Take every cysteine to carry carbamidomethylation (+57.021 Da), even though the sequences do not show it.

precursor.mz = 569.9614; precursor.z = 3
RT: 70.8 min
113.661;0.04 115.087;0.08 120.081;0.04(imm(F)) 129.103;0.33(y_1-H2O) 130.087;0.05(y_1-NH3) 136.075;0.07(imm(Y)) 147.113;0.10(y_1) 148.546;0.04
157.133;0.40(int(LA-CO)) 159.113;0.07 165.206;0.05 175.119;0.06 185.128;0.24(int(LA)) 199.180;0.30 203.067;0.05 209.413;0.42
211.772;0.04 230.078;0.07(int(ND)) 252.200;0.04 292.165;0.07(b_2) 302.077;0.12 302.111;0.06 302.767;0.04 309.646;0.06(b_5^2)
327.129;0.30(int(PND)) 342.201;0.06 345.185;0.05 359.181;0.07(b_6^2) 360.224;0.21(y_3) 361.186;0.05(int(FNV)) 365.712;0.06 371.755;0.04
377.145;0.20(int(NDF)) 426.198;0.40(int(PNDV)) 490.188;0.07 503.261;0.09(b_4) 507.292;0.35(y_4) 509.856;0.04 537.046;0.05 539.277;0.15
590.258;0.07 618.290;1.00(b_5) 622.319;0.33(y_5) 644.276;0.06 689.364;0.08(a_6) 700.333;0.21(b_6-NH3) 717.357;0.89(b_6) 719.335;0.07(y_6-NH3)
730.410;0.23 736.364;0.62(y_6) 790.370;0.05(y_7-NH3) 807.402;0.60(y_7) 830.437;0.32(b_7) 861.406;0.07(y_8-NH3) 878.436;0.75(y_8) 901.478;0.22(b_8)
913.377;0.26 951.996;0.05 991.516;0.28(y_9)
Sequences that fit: {"KYPNDVLAANDFNVK": "99%"}
Molecular formula: C77H118N20O24
Intensity explained: 77%
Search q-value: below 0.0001
Protein match: Cell division ATP-binding protein FtsE (ftsE, A0A3S6QMU9)
Protein positions: 10-24
Order not shown by the fragments: K1-Y2, P3-N4, N13-V14

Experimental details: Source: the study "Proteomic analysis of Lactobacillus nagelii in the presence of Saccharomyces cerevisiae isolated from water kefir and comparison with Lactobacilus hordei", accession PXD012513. Recorded for this sample: organism: Liquorilactobacillus hordei; strain: TMW 1.1822; material: whole culture cells; treatment: none (single culture); time: 10 hour; medium: water kefir medium. Digested with trypsin. Peptides were fragmented with HCD and the spectra were recorded on Q Exactive HF.